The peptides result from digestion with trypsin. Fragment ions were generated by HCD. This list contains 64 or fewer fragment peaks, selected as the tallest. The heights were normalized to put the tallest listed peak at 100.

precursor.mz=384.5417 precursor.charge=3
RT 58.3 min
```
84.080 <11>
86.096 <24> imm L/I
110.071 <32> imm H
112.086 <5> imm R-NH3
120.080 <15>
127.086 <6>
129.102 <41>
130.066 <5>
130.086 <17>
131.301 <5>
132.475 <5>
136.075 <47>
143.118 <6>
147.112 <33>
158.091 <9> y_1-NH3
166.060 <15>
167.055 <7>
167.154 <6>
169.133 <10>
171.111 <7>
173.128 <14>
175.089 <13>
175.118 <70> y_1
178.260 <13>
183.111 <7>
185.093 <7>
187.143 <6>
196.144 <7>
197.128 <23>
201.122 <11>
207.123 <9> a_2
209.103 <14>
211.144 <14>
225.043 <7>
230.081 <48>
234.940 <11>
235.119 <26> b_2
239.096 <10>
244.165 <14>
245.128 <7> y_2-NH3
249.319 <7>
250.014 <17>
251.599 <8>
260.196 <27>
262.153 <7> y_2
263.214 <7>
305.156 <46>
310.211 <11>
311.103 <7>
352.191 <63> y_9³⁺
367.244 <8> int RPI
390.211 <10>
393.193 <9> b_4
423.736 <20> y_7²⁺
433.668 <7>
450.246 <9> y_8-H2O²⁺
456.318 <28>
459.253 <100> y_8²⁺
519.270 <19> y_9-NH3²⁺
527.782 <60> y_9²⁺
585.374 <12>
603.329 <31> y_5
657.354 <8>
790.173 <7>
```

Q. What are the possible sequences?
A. PHASRPIMSR
ID confidence: confident